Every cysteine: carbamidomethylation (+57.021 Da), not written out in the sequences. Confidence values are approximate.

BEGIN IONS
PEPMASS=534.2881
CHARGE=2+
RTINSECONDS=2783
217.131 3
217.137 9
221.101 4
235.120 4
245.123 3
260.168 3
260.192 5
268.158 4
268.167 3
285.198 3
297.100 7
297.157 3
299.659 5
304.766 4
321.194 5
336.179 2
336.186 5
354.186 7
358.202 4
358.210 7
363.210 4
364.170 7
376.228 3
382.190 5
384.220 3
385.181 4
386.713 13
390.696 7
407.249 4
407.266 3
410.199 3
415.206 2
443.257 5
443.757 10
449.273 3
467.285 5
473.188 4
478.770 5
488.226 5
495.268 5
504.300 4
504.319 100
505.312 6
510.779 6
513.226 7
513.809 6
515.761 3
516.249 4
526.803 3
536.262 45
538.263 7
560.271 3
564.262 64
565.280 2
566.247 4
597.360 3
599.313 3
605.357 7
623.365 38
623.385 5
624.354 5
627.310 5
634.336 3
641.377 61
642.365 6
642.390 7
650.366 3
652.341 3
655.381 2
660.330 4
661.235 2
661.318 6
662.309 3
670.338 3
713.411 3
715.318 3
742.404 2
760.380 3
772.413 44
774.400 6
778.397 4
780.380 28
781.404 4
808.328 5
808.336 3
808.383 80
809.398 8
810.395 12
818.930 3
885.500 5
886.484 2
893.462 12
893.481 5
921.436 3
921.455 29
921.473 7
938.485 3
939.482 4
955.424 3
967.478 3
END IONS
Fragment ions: 260.19: y(2), 407.27: y(3), 504.32: y(4), 641.38: y(5), 321.19: y(5)^2, 772.41: y(6), 386.71: y(6)^2, 885.50: y(7), 443.26: y(7)^2, 478.77: y(8)^2, 564.26: b(5), 661.32: b(6), 808.38: b(7), 921.47: b(8), 624.35: y(5)-NH3, 268.17: a(3), 235.12: int HP, 382.19: int LMH, 513.23: int MHPF
Possible identities:
1. (-17.03)-QALMHPFIK 0.99
Precursor mass error: -1.6 ppm | Share of listed intensity explained: 47% | Backbone bonds with an ion: 8 of 8 | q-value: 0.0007 | Neutral mass: 1066.562 Da | Order not fixed by the main ion series: none

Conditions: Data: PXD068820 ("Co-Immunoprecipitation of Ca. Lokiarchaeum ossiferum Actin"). In terms of species, the sample is from Candidatus Lokiarchaeum ossiferum. The sample: material: formaldehyde-crosslinked cell lysate; treatment: anti-Lokiactin antibody pull-down; extract: immunoprecipitation, on-bead digest. Proteins were subjected to digestion with trypsin. Note that the instrument was timsTOF HT.